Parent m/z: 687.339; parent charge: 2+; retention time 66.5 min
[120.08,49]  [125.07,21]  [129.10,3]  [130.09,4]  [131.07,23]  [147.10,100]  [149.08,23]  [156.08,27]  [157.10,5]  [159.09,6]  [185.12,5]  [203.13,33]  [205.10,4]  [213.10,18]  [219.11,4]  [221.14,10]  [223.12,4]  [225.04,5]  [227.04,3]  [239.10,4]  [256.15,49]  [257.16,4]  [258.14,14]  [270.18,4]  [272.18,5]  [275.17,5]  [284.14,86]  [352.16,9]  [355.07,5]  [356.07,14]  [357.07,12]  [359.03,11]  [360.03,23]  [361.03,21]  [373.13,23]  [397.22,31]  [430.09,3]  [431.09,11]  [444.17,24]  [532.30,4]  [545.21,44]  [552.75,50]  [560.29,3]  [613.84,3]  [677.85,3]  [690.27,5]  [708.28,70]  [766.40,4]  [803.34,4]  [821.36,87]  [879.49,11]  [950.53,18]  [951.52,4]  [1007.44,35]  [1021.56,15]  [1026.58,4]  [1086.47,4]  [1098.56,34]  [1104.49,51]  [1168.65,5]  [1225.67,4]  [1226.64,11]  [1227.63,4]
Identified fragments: 156.08 -> y1, 213.10 -> y2, 373.13 -> y3, 444.17 -> y4, 545.21 -> y5, 708.28 -> y6, 821.36 -> y7, 1007.44 -> y8, 1104.49 -> y9, 552.75 -> y9 2+, 157.10 -> b2, 270.18 -> b3, 690.27 -> y6-H2O, 803.34 -> y7-H2O, 1086.47 -> y9-H2O, 129.10 -> a2, 397.22 -> internal-IPW, 560.29 -> internal-PWLY, 159.09 -> imm. W
What it could be:
* VGIPWLYTAC[Carbamidomethyl]GH [firm]
Modified residues: carbamidomethylation on C10 | Formula: C64H92N16O16S | Calculated mass: 1372.6598 Da | Share of listed intensity explained: 42% | Protein: alcohol dehydrogenase (BruAb1_0198, Q57FH6) | Position in protein: 87-98 | Species: Brucella abortus | Specificity: one end was not made by the enzyme | Residues the ladder does not order: V1-G2

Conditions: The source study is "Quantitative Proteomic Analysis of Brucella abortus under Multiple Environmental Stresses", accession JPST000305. The material is from Brucella abortus. Conditions of this sample: strain: 104-M; material: cells. Proteins were digested with trypsin. Recorded on Q Exactive.